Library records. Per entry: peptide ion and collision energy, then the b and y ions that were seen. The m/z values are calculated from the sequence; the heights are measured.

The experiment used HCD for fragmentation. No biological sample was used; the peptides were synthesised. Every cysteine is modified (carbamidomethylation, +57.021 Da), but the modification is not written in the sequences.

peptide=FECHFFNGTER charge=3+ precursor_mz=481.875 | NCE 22
175.119 = 40 [y1], 203.108 = 10 [y3(2+)], 231.619 = 10 [y4(2+)],
277.118 = 220 [b2], 287.608 = 30 [b4(2+)], 288.640 = 30 [y5(2+)],
304.162 = 50 [y2], 361.142 = 80 [b5(2+)], 362.175 = 30 [y6(2+)],
405.209 = 80 [y3], 434.676 = 70 [b6(2+)], 435.709 = 30 [y7(2+)],
437.149 = 10 [b3], 462.231 = 370 [y4], 491.697 = 110 [b7(2+)],
504.238 = 120 [y8(2+)], 520.208 = 20 [b8(2+)], 574.208 = 120 [b4],
576.274 = 480 [y5], 584.254 = 1000 [y9(2+)], 648.775 = 530 [y10(2+)],
721.276 = 110 [b5], 723.342 = 130 [y6], 868.345 = 50 [b6],
870.410 = 80 [y7]

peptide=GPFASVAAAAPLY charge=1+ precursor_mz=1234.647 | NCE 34
155.081 = 330 [b2], 182.081 = 100 [y1], 295.165 = 130 [y2],
302.150 = 670 [b3], 373.187 = 1000 [b4], 392.218 = 510 [y3],
460.219 = 350 [b5], 463.255 = 90 [y4], 559.287 = 240 [b6],
630.325 = 220 [b7], 701.362 = 200 [b8], 772.399 = 130 [b9]

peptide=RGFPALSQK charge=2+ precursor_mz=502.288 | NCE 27
147.113 = 530 [y1], 214.130 = 20 [b2], 265.148 = 40 [b5(2+)],
275.171 = 220 [y2], 321.690 = 170 [b6(2+)], 322.192 = 20 [y6(2+)],
361.198 = 140 [b3], 362.203 = 430 [y3], 365.206 = 100 [b7(2+)],
429.235 = 20 [b8(2+)], 475.287 = 80 [y4], 529.288 = 570 [b5],
546.325 = 30 [y5], 642.372 = 1000 [b6], 643.377 = 380 [y6],
729.404 = 790 [b7], 847.467 = 70 [y8], 857.463 = 940 [b8]

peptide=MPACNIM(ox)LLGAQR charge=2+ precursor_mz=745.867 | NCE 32
175.119 = 590 [y1], 229.101 = 205 [b2], 300.138 = 667 [b3],
303.178 = 154 [y2], 374.215 = 179 [y3], 431.236 = 1000 [y4],
460.168 = 128 [b4], 544.320 = 461 [y5], 574.211 = 128 [b5],
657.404 = 461 [y6], 680.347 = 820 [y12(2+)], 687.295 = 179 [b6],
804.440 = 692 [y7], 917.524 = 231 [y8], 947.415 = 51 [b8],
1031.567 = 333 [y9], 1191.597 = 359 [y10], 1262.634 = 308 [y11],
1359.687 = 103 [y12]

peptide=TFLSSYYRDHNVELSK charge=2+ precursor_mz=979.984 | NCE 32
147.113 = 200 [y1], 234.145 = 514 [y2], 249.123 = 943 [b2],
347.229 = 371 [y3], 362.207 = 200 [b3], 449.239 = 57 [b4],
476.271 = 400 [y4], 575.340 = 143 [y5], 635.796 = 171 [b10(2+)],
689.383 = 114 [y6], 692.818 = 886 [b11(2+)], 699.335 = 29 [b6],
742.352 = 400 [b12(2+)], 755.868 = 29 [y12(2+)], 799.384 = 86 [y13(2+)],
806.873 = 1000 [b13(2+)], 826.442 = 171 [y7], 855.926 = 143 [y14(2+)],
863.415 = 257 [b14(2+)], 906.931 = 143 [b15(2+)], 941.469 = 29 [y8],
1018.499 = 86 [b8], 1097.570 = 57 [y9], 1133.526 = 343 [b9],
1260.633 = 86 [y10], 1270.585 = 200 [b10], 1384.628 = 143 [b11],
1423.696 = 86 [y11], 1483.696 = 143 [b12], 1510.729 = 86 [y12],
1597.760 = 171 [y13], 1612.739 = 257 [b13], 1710.845 = 86 [y14],
1725.823 = 29 [b14]

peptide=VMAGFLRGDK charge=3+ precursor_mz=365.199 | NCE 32
147.113 = 450 [y1], 231.116 = 110 [b2], 262.140 = 30 [y2],
294.677 = 20 [y5(2+)], 319.161 = 100 [y3], 368.211 = 220 [y6(2+)],
396.722 = 480 [y7(2+)], 432.240 = 410 [y8(2+)], 475.262 = 190 [y4],
497.761 = 20 [y9(2+)], 588.346 = 490 [y5], 775.428 = 180 [b7],
792.436 = 1000 [y7], 832.450 = 40 [b8], 863.473 = 500 [y8]